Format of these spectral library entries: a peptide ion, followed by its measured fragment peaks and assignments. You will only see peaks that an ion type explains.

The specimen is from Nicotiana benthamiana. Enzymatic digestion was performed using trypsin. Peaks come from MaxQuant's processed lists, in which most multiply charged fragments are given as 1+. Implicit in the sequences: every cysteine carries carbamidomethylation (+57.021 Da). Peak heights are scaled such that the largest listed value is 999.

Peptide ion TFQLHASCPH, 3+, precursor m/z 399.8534
101.071	137	Imm-Q
110.071	493	Imm-H
120.081	999	Imm-F
156.077	236	y1
221.128	682	a2
235.119	99	y2-H2O
253.129	324	y2
466.214	164	y8-H2O 2+
500.192	164	y4
571.230	300	y5
708.288	746	y6
821.372	284	y7
932.406	472	y8-NH3
949.431	99	y8
1096.499	417	y9
How sure: 99%

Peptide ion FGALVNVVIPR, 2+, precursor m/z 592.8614
120.081	554	Imm-F
175.119	171	y1
205.097	316	b2
242.150	77	int. GAL
255.145	55	y2-NH3
272.172	233	y2
276.134	539	b3
361.223	156	a4
385.256	136	y3
389.219	130	b4
484.324	345	y4
583.393	178	y5
585.301	47	b6-NH3
697.435	999	y6
796.504	735	y7
909.588	209	y8
980.625	86	y9
1037.647	148	y10
How sure: 99%